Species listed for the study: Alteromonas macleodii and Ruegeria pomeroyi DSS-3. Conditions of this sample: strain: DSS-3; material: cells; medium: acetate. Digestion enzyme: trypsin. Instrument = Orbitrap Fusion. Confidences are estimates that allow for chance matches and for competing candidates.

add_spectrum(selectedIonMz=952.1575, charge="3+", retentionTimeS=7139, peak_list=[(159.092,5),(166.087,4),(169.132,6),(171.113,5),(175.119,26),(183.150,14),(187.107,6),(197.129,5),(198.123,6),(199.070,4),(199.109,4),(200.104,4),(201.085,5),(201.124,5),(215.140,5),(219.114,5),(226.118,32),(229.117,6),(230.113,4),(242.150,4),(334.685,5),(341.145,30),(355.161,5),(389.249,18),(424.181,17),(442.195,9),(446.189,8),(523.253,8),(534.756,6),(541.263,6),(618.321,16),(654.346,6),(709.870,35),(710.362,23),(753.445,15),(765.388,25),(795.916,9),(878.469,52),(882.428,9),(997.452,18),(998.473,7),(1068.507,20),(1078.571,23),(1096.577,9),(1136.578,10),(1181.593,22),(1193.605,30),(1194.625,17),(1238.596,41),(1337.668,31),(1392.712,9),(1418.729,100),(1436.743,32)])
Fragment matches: [(175.119, "y(1)+"), (389.249, "y(3)+"), (618.321, "y(5)+"), (765.388, "y(6)+"), (878.469, "y(7)+"), (1078.571, "y(9)+"), (1193.605, "y(10)+"), (1418.729, "y(12)+"), (709.870, "y(12)++"), (882.428, "b(8)+"), (997.452, "b(9)+"), (1068.507, "b(10)+"), (534.756, "b(10)++"), (1181.593, "b(11)+"), (1238.596, "b(12)+"), (1337.668, "b(13)+"), (1436.743, "b(14)+"), (710.362, "b(14)-NH3++"), (187.107, "a(2)+"), (169.132, "int VP-CO"), (171.113, "int IG"), (197.129, "int VP"), (198.123, "int PQ-CO"), (201.124, "int VT"), (215.140, "int TI"), (226.118, "int PQ"), (230.113, "int TQ"), (242.150, "int AIG"), (341.145, "int PQD"), (442.195, "int PQDT"), (541.263, "int PQDTV"), (654.346, "int PQDTVL")]
Possible identities:
1. DVTQTSLHDAIGVVPQDTVLFNDTIR 99%
Modified residues: none; Chemical formula: C124H200N34O43; Precursor mass error: -0.1 ppm; Share of listed intensity explained: 80%; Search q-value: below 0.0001; Precursor neutral mass: 2853.451 Da